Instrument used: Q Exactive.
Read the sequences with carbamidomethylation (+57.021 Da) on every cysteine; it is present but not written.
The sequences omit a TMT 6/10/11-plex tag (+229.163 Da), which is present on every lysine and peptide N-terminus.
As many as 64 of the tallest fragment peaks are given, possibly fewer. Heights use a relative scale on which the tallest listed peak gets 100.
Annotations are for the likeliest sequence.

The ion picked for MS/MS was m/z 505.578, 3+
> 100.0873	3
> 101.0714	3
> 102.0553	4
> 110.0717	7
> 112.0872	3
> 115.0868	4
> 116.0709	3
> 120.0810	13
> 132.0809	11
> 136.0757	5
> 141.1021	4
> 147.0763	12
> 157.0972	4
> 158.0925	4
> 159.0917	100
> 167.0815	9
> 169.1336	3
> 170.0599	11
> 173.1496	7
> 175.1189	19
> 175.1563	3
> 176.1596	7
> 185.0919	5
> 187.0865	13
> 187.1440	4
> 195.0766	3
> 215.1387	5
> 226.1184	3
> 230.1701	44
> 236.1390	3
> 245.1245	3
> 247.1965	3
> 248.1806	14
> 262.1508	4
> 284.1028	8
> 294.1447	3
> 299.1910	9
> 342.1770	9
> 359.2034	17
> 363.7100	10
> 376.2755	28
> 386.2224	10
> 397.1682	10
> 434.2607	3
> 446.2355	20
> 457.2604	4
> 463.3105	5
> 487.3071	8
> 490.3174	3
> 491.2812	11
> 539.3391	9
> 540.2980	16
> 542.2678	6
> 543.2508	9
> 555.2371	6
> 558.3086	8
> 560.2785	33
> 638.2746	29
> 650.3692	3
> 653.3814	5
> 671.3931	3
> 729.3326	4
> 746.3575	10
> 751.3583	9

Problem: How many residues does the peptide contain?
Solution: Number of residues: 11.

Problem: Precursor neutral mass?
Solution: 1513.712 Da, where the mass equals 3 times (m/z − 1.00728).

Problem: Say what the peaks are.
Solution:
m/z 175.1189: y1 +R
m/z 262.1508: y2 +S
m/z 359.2034: y3 +P
m/z 446.2355: y4 +S
m/z 560.2785: y5 +N
m/z 746.3575: y6 +W
m/z 397.1682: b1 +S[Phospho]
m/z 555.2371: b3 +SA
m/z 158.0925: y1-NH3
m/z 245.1245: y2-NH3
m/z 342.1770: y3-NH3
m/z 542.2678: y5-H2O
m/z 543.2508: y5-NH3
m/z 729.3326: y6-NH3
m/z 386.2224: b2-H3PO4
m/z 457.2604: b3-H3PO4
m/z 558.3086: b4-H3PO4
m/z 638.2746: b4-H2O
m/z 671.3931: b5-H3PO4
m/z 751.3583: b5-H2O
m/z 157.0972: int SP-CO
m/z 167.0815: int SP-H2O
m/z 185.0919: int SP
m/z 187.1440: int TL-CO
m/z 215.1387: int TL
m/z 112.0872: R-NH3 immonium
m/z 159.0917: W immonium
m/z 230.1701: tag ion

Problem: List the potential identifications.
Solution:
#1 S[Phospho]SATLWNSPSR - 0.90
#2 SS[Phospho]ATLWNSPSR - 0.10
Same sequence; the site is what is uncertain.